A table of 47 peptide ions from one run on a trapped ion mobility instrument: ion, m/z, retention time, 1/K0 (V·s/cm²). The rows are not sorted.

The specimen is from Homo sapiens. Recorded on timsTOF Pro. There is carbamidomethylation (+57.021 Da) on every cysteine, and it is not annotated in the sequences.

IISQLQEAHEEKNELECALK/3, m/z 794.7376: 51.1 min, 1/K0 0.992
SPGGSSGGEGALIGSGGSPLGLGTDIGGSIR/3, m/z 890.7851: 78.9 min, 1/K0 1.000
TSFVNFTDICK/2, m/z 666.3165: 63.4 min, 1/K0 0.969
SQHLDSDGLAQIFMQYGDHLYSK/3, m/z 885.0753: 84.1 min, 1/K0 1.084
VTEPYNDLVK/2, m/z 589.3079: 43.6 min, 1/K0 0.925
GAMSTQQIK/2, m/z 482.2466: 19.4 min, 1/K0 0.842
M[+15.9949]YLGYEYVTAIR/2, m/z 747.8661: 64.9 min, 1/K0 1.028
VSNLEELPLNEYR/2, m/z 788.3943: 62.3 min, 1/K0 1.040
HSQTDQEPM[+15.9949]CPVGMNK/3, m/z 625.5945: 25.5 min, 1/K0 0.815
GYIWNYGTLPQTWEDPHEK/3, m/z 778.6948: 73.7 min, 1/K0 0.932
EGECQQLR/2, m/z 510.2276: 14.6 min, 1/K0 0.817
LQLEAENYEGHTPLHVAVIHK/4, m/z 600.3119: 51.6 min, 1/K0 0.870
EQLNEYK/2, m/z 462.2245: 19.4 min, 1/K0 0.809
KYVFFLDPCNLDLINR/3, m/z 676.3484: 90.1 min, 1/K0 0.877
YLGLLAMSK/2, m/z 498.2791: 61.8 min, 1/K0 0.855
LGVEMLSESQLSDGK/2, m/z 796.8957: 61.3 min, 1/K0 1.048
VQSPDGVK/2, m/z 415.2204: 15.2 min, 1/K0 0.759
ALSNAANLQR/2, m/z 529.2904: 26.4 min, 1/K0 0.854
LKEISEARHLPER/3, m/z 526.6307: 58.2 min, 1/K0 0.823
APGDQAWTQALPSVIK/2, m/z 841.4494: 74.2 min, 1/K0 1.087
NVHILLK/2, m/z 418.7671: 30.4 min, 1/K0 0.784
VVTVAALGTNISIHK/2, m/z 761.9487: 55.8 min, 1/K0 1.084
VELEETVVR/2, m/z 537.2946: 42.4 min, 1/K0 0.865
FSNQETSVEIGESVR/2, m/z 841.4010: 45.6 min, 1/K0 1.047
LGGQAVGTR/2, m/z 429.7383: 16.8 min, 1/K0 0.774
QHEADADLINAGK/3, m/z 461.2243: 28.4 min, 1/K0 0.773
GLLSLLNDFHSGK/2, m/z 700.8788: 77.0 min, 1/K0 1.050
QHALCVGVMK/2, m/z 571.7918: 30.5 min, 1/K0 0.910
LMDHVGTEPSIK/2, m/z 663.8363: 36.5 min, 1/K0 0.966
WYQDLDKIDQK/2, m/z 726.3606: 45.0 min, 1/K0 1.009
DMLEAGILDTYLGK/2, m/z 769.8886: 90.5 min, 1/K0 1.046
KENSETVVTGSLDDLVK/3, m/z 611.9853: 57.7 min, 1/K0 0.907
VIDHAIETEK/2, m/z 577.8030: 21.7 min, 1/K0 0.907
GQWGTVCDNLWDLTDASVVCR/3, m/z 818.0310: 90.8 min, 1/K0 1.039
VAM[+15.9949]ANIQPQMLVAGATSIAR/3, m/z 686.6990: 75.3 min, 1/K0 0.967
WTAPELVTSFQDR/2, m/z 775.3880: 72.1 min, 1/K0 1.043
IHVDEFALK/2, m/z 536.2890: 45.9 min, 1/K0 0.882
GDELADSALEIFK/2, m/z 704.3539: 81.2 min, 1/K0 0.982
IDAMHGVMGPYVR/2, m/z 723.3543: 51.2 min, 1/K0 1.027
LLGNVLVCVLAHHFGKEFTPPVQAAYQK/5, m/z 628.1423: 88.9 min, 1/K0 0.894
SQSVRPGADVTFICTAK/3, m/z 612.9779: 45.6 min, 1/K0 0.835
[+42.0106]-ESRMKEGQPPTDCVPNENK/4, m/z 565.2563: 17.2 min, 1/K0 0.844
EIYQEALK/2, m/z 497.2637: 36.1 min, 1/K0 0.861
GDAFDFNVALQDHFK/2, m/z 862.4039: 71.6 min, 1/K0 1.134
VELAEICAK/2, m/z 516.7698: 41.8 min, 1/K0 0.861
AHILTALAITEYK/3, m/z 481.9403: 58.9 min, 1/K0 0.827
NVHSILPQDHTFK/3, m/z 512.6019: 35.7 min, 1/K0 0.798